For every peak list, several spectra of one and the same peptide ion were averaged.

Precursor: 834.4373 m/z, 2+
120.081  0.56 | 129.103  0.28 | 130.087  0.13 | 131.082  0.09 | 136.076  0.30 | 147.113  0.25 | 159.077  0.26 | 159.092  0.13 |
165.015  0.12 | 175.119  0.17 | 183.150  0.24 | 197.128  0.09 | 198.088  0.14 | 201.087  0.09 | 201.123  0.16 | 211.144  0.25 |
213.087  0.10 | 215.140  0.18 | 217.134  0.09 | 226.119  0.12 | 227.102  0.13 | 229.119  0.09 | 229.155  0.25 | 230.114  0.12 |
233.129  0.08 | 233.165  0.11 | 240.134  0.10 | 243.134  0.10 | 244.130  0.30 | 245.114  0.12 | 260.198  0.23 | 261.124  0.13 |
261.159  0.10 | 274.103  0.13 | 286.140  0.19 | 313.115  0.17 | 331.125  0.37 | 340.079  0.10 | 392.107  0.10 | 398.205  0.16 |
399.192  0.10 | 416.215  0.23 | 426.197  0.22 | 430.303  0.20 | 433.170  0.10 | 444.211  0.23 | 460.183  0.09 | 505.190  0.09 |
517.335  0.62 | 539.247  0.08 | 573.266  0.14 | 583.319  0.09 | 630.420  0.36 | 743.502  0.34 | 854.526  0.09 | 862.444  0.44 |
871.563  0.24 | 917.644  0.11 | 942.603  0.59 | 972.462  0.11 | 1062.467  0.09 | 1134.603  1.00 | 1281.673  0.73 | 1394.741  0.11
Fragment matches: 147.113 -> y1, 260.198 -> y2, 430.303 -> y4, 517.335 -> y5, 630.420 -> y6, 743.502 -> y7, 871.563 -> y8, 942.603 -> y9, 159.077 -> b2, 331.125 -> b4, 444.211 -> b5, 129.103 -> y1-H2O, 130.087 -> y1-NH3, 198.088 -> b3-H2O, 313.115 -> b4-H2O, 426.197 -> b5-H2O, 573.266 -> b6-H2O, 131.082 -> a2, 416.215 -> a5, 274.103 -> int. TGD, 286.140 -> int. GDL, 120.081 -> immonium F
Likeliest peptide: GTGDLFC[Dioxidation]AQLISGLLK
Match confidence: confident
Mods: dioxidation on C7; Share of listed intensity explained: 45%; Bonds covered: 11 of 15; Source protein: Pyridoxine/pyridoxal/pyridoxamine kinase (pdxK, P40191); Residues the ladder does not order: G1-T2, G3-D4, F6-C7, G13-L14

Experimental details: The sample analysed here came from Escherichia coli. Fragmentation mode: HCD.